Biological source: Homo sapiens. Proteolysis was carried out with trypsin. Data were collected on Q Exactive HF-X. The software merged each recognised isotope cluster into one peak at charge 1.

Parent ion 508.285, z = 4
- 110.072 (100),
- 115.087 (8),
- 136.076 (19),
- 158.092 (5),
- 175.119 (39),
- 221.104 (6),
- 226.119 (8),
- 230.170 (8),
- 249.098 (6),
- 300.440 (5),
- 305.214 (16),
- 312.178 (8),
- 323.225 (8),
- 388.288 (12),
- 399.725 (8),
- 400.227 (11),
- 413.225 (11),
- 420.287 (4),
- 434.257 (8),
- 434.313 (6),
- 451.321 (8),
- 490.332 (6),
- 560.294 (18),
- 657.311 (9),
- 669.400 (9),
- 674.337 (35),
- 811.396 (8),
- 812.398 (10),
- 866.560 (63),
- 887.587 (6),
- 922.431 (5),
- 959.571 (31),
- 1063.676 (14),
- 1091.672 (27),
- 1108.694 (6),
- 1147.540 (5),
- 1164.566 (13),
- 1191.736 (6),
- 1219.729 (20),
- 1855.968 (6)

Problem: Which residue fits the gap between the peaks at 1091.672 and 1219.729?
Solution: The residue matching the gap of 128.057 is glutamine (Q), residue mass 128.059.

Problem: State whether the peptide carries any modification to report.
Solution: Yes, a TMTpro tag on the N-terminus and a TMTpro tag on K2.

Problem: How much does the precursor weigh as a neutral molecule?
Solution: Evaluating 4 × (m/z − 1.00728) gives 2029.111 Da.

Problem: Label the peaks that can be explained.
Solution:
  110.072 imm. H
  866.560 b2
  175.119 y1
  674.337 y5
  1091.672 b4
  1219.729 b5
  560.294 y4
  305.214 cleaved tag
  1063.676 a4
  1164.566 y9
  413.225 y3
  657.311 y5-NH3
  312.178 y2
  434.257 b1
  811.396 y6
  226.119 int PQ
  1191.736 a5
  158.092 y1-NH3
  1147.540 y9-NH3
  922.431 y7-NH3

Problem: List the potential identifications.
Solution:
1) (tmtpro)-EK(tmtpro)PQQHNFTHR - 0.99